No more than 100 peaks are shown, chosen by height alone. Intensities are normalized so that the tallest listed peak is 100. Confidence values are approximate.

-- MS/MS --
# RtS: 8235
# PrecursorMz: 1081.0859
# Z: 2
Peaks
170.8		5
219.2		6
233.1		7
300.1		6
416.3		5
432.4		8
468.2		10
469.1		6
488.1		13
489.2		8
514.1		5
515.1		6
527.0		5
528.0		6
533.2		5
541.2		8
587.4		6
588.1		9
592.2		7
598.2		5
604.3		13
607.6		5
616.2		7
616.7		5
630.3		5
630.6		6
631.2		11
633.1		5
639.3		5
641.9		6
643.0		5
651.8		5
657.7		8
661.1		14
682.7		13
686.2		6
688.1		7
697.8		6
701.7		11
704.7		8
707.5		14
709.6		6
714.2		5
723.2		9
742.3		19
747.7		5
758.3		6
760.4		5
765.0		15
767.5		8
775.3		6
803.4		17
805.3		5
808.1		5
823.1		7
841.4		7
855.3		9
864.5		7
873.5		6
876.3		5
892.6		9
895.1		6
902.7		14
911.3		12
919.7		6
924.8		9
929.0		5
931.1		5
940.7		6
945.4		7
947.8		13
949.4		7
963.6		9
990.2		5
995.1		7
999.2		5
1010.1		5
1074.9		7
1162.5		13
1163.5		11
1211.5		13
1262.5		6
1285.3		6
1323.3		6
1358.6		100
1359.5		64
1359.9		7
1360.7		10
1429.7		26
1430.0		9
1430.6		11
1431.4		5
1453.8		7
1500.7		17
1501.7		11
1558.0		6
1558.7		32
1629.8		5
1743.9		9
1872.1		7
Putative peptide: FAVTNAGAAPVSPTLYLELAR
Match probability: 90%
Modified residues: none | Molecular formula: C99H157N25O29 | Calculated mass: 2160.1579 Da | Precursor error: -0.3 ppm | Intensity explained: 35% | Bonds covered: 8 of 20 | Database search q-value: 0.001 | Taxon: Cupriavidus necator | Order taken from the database: F1-N5, S12-L17, E18-R21
Identified fragments: 488.1 = y4 | 1162.5 = y10 | 631.2 = y11^2 | 1358.6 = y12 | 1429.7 = y13 | 1500.7 = y14 | 533.2 = b5 | 604.3 = b6 | 661.1 = b7 | 803.4 = b9 | 300.1 = b3-H2O | 515.1 = b5-H2O | 714.2 = b8-H2O | 775.3 = a9 | 1163.5 = y10+i | 1359.5 = y12+i | 1501.7 = y14+i

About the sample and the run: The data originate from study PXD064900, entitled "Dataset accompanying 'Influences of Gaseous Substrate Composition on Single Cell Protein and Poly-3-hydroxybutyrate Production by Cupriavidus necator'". Sample: Cupriavidus necator H16. Cupriavidus necator was grown in bioreactors on different H2:CO2 gas ratios (1:1, 3:1, 8:1) to study single cell protein and PHB production. Cell pellets were sampled on days 0, 1 and 7 for label-free proteomics to compare protein expression across gas ratios and time. Sample details: strain: H16 (ATCC 17699); material: cell pellet; medium: defined minimal medium DSM 55 modified. Peptides were generated by digestion with trypsin. Instrument: Orbitrap Fusion Lumos. Expect fragment mass errors of up to 0.5 m/z.